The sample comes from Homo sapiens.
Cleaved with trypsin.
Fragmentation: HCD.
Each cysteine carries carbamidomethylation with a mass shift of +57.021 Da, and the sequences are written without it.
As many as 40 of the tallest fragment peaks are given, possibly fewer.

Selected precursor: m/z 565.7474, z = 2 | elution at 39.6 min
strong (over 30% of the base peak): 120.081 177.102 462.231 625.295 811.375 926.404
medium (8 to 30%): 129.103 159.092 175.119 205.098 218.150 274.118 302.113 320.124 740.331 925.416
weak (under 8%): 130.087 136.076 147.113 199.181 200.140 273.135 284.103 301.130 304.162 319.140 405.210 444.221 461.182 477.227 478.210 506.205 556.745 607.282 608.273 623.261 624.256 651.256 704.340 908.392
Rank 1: GFN(deam)WYGTER
ID confidence: 0.99
Share of listed intensity explained: 80%
Bond coverage: 7 of 8
Fragment annotation:
- 120.081: F immonium
- 136.076: Y immonium
- 159.092: W immonium
- 175.119: y1
- 177.102: a2
- 205.098: b2
- 302.113: b3-H2O
- 304.162: y2
- 320.124: b3
- 405.210: y3
- 444.221: y4-H2O
- 462.231: y4
- 478.210: a4
- 506.205: b4
- 556.745: prec-H2O++
- 607.282: y5-H2O
- 608.273: y5-NH3
- 625.295: y5
- 651.256: b5-H2O
- 811.375: y6
- 908.392: y7-H2O
- 926.404: y7